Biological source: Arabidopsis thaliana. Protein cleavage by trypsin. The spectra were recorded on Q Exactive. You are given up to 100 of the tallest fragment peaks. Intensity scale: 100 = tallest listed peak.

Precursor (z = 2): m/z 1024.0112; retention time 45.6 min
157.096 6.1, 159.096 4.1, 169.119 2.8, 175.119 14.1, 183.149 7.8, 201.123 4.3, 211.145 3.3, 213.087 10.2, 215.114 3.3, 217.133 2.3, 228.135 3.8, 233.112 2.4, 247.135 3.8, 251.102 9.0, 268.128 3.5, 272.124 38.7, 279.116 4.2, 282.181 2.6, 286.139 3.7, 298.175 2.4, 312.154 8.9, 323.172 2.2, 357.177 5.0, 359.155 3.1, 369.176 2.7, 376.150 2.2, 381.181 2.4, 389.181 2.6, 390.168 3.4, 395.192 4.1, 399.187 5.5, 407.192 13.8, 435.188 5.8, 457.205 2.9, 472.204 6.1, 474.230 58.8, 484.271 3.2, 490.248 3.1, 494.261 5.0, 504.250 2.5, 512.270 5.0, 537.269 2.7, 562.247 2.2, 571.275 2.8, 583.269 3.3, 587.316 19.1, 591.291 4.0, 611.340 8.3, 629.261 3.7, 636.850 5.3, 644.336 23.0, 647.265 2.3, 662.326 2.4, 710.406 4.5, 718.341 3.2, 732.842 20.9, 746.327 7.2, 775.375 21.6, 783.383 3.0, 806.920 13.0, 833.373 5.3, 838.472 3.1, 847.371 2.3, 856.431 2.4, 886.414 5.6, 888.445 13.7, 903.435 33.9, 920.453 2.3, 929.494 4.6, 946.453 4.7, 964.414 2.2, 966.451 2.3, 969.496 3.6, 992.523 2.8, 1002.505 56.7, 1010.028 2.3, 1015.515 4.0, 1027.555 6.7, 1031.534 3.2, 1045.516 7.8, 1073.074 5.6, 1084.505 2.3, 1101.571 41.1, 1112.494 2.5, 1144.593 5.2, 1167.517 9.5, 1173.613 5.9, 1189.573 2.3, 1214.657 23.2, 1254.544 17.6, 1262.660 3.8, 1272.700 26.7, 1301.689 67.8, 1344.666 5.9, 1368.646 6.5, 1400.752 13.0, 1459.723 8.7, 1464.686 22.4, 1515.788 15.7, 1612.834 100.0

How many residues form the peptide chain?
The peptide is 19 residues long.

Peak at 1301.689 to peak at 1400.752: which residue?
Gap of 99.063 observed, consistent with residue mass 99.068 for valine (V).

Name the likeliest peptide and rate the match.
{"GVDYPDVSLVVQMGLPSDR": 0.99}

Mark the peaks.
b2 157.10
y1 175.12
internal-LP-CO 183.15
internal-SL 201.12
internal-LP 211.15
internal-PD 213.09
internal-VQ 228.14
b3 272.12
internal-LPS 298.18
internal-PDV 312.15
internal-DYP 376.15
internal-PDVS 399.19
a4 407.19
b4 435.19
y4-NH3 457.21
y4 474.23
internal-PDVSL 512.27
y5 587.32
internal-PDVSLV 611.34
b6-H2O 629.26
y6 644.34
b6 647.27
a7 718.34
b7 746.33
y7 775.38
y15++ 806.92
b8 833.37
y8-NH3 886.41
y16++ 888.45
y8 903.44
b9 946.45
y9 1002.51
b10 1045.52
y10 1101.57
b11 1144.59
y11 1214.66
y12 1301.69
y13 1400.75
y14 1515.79
y15 1612.83

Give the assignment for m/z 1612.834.
The identity of the m/z 1612.834 peak is y15: the last 15 residues (PDVSLVVQMGLPSDR), charge 1+.

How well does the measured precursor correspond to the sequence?
Error -0.7 ppm vs. calculated m/z 1024.0119.